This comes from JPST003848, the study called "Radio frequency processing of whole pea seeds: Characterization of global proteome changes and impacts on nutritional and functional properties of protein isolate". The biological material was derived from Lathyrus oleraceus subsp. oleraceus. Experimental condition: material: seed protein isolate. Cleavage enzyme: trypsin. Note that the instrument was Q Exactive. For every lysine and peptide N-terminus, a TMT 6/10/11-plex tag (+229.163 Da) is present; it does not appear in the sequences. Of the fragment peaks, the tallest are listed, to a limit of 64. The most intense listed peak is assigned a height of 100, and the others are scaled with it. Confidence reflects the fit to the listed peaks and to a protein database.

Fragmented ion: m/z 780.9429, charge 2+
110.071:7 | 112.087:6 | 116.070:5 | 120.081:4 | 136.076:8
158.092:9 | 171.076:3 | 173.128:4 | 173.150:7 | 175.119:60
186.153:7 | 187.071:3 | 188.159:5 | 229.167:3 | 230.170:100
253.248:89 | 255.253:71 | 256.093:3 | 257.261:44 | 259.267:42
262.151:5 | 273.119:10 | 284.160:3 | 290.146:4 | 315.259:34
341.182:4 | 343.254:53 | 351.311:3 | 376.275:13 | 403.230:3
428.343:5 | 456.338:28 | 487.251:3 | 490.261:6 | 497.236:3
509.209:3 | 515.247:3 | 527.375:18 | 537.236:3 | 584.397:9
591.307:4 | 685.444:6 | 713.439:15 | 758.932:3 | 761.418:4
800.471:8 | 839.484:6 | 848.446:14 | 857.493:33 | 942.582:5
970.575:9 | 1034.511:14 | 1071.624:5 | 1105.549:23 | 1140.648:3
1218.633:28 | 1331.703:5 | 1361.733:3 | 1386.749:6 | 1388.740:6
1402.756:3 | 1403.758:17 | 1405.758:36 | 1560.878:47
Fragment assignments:
* 112.087 = R-NH3 immonium
* 158.092 = y1-NH3
* 175.119 = y1
* 187.071 = int GE
* 230.170 = whole tag
* 273.119 = y2-NH3
* 290.146 = y2
* 315.259 = a1
* 343.254 = b1
* 403.230 = y3
* 428.343 = a2
* 456.338 = b2
* 490.261 = y4
* 527.375 = b3
* 584.397 = b4
* 591.307 = y5
* 685.444 = a5
* 713.439 = b5
* 761.418 = y7
* 800.471 = b6
* 839.484 = b7-H2O
* 848.446 = y8
* 857.493 = b7
* 942.582 = a8
* 970.575 = b8
* 1034.511 = y10
* 1071.624 = b9
* 1105.549 = y11
* 1140.648 = b10-H2O
* 1218.633 = y12
* 1560.878 = p
Proposed peptide: LLAGESGITSIDR - firm, 99%
PTMs: only the fixed ones | Chemical formula: C64[13C]4H118N17[15N]O23 | Calculated monoisotopic mass: 1559.8722 Da | Error: -0.6 ppm | Matched intensity: 57% | Bonds covered: 12 of 12 | Order taken from the database: none